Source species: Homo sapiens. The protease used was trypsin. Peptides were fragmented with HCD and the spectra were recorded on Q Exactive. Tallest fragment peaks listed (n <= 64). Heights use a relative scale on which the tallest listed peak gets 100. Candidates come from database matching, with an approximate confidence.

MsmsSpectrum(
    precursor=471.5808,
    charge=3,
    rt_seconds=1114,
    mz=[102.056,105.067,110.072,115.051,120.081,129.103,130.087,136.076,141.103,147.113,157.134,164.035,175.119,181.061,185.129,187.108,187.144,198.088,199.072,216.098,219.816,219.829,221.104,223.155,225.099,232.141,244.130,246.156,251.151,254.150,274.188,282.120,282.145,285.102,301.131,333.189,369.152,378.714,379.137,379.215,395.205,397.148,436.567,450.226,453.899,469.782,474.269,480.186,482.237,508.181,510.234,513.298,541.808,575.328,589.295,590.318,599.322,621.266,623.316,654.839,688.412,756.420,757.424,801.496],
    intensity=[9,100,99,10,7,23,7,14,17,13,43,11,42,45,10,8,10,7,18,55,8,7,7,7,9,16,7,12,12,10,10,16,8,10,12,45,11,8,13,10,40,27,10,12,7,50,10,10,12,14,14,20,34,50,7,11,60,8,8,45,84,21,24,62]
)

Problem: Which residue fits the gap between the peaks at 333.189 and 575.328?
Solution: Subtraction gives 242.139, which matches the residue mass of lysine (K) with a diglycine remnant of ubiquitin (242.138).

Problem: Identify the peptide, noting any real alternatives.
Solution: SQDGSHLLK[GG]SAR
Certainty: almost certain

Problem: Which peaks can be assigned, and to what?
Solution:
y(1): 175.119
y(2): 246.156
y(3): 333.189
y(4): 575.328
y(5): 688.412
y(6): 801.496
y(7)^2: 469.782
y(8)^2: 513.298
y(9)^2: 541.808
y(10)^2: 599.322
b(2): 216.098
y(10)-H2O^2: 590.318
y(11)-NH3^2: 654.839
b(2)-H2O: 198.088
b(2)-NH3: 199.072
internal-HL-CO: 223.155
internal-SH: 225.099
internal-HL: 251.151
internal-GSH: 282.120
internal-GSHL: 395.205
internal-DGSH: 397.148
imm H: 110.072

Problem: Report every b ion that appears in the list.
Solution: b2.